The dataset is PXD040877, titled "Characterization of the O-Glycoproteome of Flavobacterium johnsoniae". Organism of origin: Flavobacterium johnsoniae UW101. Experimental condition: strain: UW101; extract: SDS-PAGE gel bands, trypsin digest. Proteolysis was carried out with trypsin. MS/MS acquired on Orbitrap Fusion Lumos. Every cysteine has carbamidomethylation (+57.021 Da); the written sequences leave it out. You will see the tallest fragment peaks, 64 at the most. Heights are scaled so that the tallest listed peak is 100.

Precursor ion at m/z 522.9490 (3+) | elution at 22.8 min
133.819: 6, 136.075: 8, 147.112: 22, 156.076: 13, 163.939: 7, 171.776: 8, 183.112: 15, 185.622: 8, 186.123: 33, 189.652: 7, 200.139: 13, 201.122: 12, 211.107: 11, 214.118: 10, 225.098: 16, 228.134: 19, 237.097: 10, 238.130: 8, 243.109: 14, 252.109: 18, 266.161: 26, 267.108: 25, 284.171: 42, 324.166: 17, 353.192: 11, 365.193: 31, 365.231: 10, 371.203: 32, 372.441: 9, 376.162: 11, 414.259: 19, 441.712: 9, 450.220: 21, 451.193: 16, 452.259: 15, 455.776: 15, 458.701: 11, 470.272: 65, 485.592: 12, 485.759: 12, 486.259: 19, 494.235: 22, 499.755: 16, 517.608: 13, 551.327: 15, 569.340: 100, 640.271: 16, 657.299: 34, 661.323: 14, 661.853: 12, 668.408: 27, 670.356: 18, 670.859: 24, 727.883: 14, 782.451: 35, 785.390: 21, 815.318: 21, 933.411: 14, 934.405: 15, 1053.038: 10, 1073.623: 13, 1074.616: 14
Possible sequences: none found